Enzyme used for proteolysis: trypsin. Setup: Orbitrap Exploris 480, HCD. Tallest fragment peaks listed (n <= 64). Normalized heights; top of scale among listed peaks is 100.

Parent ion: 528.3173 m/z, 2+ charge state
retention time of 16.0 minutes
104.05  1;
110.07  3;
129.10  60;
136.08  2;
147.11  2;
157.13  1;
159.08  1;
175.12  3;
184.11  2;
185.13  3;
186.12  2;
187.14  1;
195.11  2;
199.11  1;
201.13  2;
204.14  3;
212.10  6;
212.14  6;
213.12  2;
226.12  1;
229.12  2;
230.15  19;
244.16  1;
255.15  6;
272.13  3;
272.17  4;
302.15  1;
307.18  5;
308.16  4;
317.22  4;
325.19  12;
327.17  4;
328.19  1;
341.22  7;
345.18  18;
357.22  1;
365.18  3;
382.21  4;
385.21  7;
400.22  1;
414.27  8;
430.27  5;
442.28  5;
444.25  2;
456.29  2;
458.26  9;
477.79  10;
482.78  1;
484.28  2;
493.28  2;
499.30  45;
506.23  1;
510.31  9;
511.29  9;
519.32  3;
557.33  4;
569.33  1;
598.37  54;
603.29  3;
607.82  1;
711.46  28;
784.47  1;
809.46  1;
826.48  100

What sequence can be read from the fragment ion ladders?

At charge 2+, a precursor m/z of 528.3173 gives a neutral mass of 1054.620 Da.

We read the y series from the C-terminus, starting from water plus a proton (19.018):
y1 175.12: +156.10 = R
y2 272.17: +97.05 = P
y4 442.28: +170.11 = possibly A + V, or G + L/I (order not shown)
y5 499.30: +57.02 = G
y6 598.37: +99.07 = V
y7 711.46: +113.09 = L/I
y8 826.48: +115.02 = D
Subtract the last y ion from the whole peptide (MH+): 229.15 = possibly K + T (order not shown)

From a start of one proton (1.007), the b ions read from the N-terminal end:
b2 230.15: +229.14 = possibly K + T (order not shown)
b3 345.18: +115.03 = D
b4 458.26: +113.08 = L/I
b5 557.33: +99.07 = V
b ion 784.47: +227.14 = possibly A + R, or L/I + N, or Q + V (order not shown)
From the last b ion to the whole peptide (MH+ - H2O): 253.15 = possibly P + R (order not shown)

Result: [229.14 Da]DLVG[170.11 Da]PR, incomplete where a mass is shown. L = Leu or Ile.

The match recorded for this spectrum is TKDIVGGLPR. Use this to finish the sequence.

TK weighs 229.143, for the gap of 229.14.
GL weighs 170.106, for the gap of 170.11.
Whole peptide: calculated 1054.613 Da, measured 1054.620.

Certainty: high
Peaks accounted for: 175.12 is y1, 201.13 is int. DI-CO, 212.14 is b2-H2O, 213.12 is b2-NH3, 229.12 is int. DI, 230.15 is b2, 255.15 is y2-NH3, 272.17 is y2, 325.19 is int. GGLP, 327.17 is b3-H2O, 345.18 is b3, 385.21 is int. DIVG, 430.27 is a4, 442.28 is y4, 456.29 is int. KDIV, 458.26 is b4, 477.79 is y9²⁺, 499.30 is y5, 557.33 is b5, 598.37 is y6, 711.46 is y7, 784.47 is b8, 809.46 is y8-NH3, 826.48 is y8